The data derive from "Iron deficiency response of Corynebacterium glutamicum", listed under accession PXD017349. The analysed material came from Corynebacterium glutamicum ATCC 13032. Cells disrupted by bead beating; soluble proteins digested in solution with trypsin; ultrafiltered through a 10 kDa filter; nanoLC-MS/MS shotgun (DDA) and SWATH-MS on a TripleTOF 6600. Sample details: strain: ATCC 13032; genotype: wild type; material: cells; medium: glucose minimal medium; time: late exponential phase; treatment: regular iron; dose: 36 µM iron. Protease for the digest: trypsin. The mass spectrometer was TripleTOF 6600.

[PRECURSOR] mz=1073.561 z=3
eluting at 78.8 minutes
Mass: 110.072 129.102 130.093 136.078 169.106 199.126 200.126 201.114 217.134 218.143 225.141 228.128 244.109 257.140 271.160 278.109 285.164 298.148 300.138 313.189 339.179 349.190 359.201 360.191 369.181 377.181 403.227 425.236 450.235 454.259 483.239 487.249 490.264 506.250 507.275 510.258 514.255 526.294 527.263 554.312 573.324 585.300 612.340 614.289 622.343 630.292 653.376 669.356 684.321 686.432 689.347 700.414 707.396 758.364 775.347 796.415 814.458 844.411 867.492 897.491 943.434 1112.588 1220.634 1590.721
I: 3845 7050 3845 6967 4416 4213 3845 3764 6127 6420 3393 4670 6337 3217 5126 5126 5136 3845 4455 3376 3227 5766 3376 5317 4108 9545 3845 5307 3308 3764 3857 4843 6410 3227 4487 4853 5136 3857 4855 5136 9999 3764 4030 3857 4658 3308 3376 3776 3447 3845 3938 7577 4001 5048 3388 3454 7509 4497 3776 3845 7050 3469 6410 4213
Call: GGYVLVEGSKETPDVILMGSGSEVQLAVNAAK [0.60]
Explained peaks:
129.102 y(1)-H2O
136.078 immonium Y
278.109 b(3)
377.181 b(4)
403.227 y(4)
487.249 b(10)-NH3^2
490.264 b(5)
686.432 y(7)
844.411 b(9)-H2O
1112.588 y(11)-NH3
1220.634 b(12)